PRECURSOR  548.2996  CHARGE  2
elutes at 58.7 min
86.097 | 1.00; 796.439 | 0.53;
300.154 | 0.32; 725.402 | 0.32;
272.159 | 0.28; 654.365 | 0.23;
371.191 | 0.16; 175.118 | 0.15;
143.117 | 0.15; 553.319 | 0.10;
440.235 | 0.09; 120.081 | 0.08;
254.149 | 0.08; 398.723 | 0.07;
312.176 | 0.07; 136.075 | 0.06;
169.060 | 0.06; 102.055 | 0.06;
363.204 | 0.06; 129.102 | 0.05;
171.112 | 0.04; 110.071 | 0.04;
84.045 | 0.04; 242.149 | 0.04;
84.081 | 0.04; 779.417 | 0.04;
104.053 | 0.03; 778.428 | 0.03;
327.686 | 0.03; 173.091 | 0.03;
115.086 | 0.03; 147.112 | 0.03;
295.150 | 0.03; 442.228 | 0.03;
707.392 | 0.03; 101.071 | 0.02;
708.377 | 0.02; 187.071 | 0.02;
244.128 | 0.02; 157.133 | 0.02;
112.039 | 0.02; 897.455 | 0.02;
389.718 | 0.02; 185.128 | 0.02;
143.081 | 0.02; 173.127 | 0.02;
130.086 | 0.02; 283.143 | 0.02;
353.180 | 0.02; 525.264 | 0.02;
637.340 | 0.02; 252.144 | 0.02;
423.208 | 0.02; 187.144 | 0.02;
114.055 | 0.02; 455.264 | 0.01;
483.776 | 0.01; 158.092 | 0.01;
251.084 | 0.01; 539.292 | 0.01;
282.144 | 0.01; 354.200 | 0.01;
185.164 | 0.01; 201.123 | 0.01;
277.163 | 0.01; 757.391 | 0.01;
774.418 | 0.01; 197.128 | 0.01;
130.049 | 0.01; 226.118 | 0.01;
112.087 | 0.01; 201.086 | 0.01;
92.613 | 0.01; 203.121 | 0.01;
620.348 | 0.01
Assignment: [Acetyl]-SGIAATLQHR
Estimated confidence: 99%
Other contenders: none in contention
PTMs: acetylation on the N-terminus
Formula: C46H78N16O15
Theoretical neutral mass: 1094.5833 Da
Precursor mass error: +1.3 ppm
Share of listed intensity explained: 87%
Bond coverage: 9 of 9
Source protein: Calpain-2 catalytic subunit (LOC115597147, A0A671YMV5)
Species: Sparus aurata
Stretches of unproven order: none
Fragment annotation: imm(L/I) at 86.097, y7 at 796.439, b3 at 300.154, y6 at 725.402, a3 at 272.159, y5 at 654.365, b4 at 371.191, y1 at 175.118, int GI-CO at 143.117, y4 at 553.319, y3 at 440.235, y7^2 at 398.723, y2 at 312.176, b2-H2O at 169.060, a1 at 102.055, y6^2 at 363.204, int GI at 171.112, imm(H) at 110.071, imm(Q-NH3) at 84.045, int LQ at 242.149, y7-NH3 at 779.417, y7-H2O at 778.428, y5^2 at 327.686, int AT at 173.091, int AA-CO at 115.086, y2-NH3 at 295.150, b5 at 442.228, y6-H2O at 707.392, imm(Q) at 101.071, y6-NH3 at 708.377, b2 at 187.071, int AAT at 244.128, int IA-CO at 157.133, y7-H2O^2 at 389.718, int IA at 185.128, int AA at 143.081, b4-H2O at 353.180, b6-H2O at 525.264, y5-NH3 at 637.340, y3-NH3 at 423.208, y8^2 at 455.264, y9^2 at 483.776, y1-NH3 at 158.092, precursor-H2O^2 at 539.292, b3-H2O at 282.144, y6-H2O^2 at 354.200, b1 at 130.049, int AAT-H2O at 226.118, imm(R-NH3) at 112.087

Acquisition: The sample analysed here came from Sparus aurata. Sample conditions: material: skin mucus; treatment: hypoxia. The proteins underwent trypsin digestion. The measurements were made on Q Exactive.